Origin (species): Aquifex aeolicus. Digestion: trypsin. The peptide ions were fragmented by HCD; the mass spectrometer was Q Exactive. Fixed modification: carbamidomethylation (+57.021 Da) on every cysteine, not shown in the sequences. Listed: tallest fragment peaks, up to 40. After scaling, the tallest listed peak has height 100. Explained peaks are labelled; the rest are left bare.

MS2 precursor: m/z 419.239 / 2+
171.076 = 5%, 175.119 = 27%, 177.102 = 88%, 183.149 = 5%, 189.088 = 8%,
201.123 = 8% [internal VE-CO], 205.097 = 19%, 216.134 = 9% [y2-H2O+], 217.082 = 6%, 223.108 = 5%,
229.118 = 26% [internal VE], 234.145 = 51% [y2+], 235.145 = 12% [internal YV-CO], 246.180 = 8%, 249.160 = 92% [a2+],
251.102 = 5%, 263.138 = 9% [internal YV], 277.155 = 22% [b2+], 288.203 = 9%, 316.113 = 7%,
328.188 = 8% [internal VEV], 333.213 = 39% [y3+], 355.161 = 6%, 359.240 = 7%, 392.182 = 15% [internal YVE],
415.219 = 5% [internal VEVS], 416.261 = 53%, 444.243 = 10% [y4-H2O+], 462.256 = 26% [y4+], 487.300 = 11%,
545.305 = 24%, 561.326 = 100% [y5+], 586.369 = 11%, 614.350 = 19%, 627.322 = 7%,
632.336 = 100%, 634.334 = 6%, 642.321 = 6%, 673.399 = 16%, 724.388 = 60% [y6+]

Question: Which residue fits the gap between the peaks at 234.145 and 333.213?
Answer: The peaks are 99.068 apart, matching valine (V) with residue mass 99.068.

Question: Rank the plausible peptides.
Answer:
#1 LYVEVSK (very high, 99%)

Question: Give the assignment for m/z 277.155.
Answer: The peak at m/z 277.155 belongs to b2+, i.e. the first 2 residues (LY), charge 1+.

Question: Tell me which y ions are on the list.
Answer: y2, y3, y4, y5 and y6.